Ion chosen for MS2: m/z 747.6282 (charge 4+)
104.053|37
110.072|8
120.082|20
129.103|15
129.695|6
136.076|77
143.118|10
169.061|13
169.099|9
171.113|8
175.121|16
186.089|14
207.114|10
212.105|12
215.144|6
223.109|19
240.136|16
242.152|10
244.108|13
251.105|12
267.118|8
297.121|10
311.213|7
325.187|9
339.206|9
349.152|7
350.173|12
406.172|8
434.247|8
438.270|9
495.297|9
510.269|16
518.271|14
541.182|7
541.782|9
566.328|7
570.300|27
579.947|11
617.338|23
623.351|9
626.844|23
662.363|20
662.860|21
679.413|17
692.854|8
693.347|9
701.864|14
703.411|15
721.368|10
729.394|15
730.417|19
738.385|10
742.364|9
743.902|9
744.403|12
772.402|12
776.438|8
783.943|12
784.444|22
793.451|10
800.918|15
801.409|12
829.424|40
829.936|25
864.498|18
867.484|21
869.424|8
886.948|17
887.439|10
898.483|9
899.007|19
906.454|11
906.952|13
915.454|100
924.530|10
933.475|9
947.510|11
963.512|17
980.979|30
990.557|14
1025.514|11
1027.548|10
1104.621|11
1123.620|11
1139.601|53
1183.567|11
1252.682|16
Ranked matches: unidentified
Precursor neutral mass: 2986.484 Da

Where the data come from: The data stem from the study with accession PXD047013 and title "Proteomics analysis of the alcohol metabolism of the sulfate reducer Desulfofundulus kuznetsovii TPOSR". The biological source of the sample is Desulfofundulus sp. TPOSR. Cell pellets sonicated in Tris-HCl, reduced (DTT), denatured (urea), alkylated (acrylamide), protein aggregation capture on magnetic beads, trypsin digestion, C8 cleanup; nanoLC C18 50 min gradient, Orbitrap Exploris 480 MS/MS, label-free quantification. Conditions of this sample: strain: TPOSR (DSM 110707); genome: GCF_011393055.1; material: cells; treatment: lactate (20 mM) as electron donor; time: mid-exponential phase. Cleavage enzyme: trypsin. Note that the data were acquired on Orbitrap Exploris 480 with HCD fragmentation.